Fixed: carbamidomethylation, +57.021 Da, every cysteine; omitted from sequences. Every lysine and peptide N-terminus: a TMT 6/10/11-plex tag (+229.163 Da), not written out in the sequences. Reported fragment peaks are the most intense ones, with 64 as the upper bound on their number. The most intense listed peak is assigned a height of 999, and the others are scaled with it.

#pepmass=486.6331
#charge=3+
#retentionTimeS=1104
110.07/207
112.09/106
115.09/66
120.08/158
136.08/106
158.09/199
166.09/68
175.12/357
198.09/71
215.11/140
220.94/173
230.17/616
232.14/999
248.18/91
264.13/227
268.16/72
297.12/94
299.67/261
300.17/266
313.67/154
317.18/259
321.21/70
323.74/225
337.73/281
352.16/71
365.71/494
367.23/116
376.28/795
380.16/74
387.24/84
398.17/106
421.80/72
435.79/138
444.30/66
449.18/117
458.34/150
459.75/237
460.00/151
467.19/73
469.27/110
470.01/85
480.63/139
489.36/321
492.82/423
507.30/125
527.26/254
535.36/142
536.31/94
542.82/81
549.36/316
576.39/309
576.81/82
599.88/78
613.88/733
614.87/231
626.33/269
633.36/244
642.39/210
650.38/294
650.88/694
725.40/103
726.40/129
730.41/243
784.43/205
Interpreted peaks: 175.12 y1, 232.14 y2, 784.43 y7, 337.73 b2++, 435.79 b4++, 492.82 b5++, 549.36 b6++, 613.88 b7++, 642.39 b8++, 158.09 y1-NH3, 215.11 y2-NH3, 480.63 precursor-H2O+++, 112.09 immonium R-NH3, 230.17 tag ion
Match: SKPVNLEGR
Match probability: 98%
Other possibilities: none in contention
Mods: only the fixed ones | Elemental formula: C58[13C]8H114N16[15N]2O18 | Theoretical neutral mass: 1456.8768 Da | Intensity explained: 35% | Precursor neutral mass: 1456.877 Da | Peptide ends: one end was not made by the enzyme

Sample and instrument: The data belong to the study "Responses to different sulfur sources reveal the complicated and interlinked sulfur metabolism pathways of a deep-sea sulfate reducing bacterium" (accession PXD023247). The material is from Oceanidesulfovibrio marinus. Recorded for this sample: run type: fraction series; strain: CS1; material: cells. Peptides were generated by digestion with trypsin. These are HCD spectra acquired on Q Exactive Plus.